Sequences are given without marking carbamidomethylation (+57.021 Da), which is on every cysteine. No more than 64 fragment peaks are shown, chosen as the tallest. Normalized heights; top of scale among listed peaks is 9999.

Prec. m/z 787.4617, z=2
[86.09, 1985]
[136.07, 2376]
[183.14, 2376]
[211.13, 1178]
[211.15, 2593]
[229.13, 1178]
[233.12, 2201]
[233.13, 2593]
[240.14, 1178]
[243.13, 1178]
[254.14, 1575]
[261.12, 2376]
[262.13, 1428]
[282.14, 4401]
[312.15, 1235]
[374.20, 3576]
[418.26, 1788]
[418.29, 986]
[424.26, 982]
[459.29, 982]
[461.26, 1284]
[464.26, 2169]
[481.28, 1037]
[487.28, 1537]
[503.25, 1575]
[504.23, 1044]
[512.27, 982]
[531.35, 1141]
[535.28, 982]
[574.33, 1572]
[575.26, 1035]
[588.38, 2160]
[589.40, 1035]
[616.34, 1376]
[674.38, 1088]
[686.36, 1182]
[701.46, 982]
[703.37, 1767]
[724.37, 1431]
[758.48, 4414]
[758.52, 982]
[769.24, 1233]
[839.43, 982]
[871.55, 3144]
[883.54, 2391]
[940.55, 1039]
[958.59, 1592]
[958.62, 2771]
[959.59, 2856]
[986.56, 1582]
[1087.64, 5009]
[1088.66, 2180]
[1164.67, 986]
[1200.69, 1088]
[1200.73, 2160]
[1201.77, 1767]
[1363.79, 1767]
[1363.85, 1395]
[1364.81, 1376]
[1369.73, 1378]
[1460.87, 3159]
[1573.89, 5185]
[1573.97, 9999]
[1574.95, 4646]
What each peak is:
531.35  y5
588.38  y6
701.46  y7
758.48  y8
871.55  y9
958.59  y10
1087.64  y11
1200.73  y12
1363.79  y13
211.15  b2
374.20  b3
487.28  b4
616.34  b5
703.37  b6
986.56  b9
459.29  a4
503.25  int. PYLE
86.09  L/I immonium
Match: LPYLESLGLGLSALK [firm, 99%]
Formula: C74H124N16O21 | Theoretical neutral mass: 1572.9127 Da | Precursor mass error: -2.4 ppm | Explained intensity: 31% | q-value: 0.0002 | From protein: Phosphopentomutase (deoB, P56195)

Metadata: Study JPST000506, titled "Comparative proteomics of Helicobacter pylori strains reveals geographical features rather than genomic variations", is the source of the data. Conditions of this sample: organism: Helicobacter pylori. The protein sample was treated with trypsin for digestion.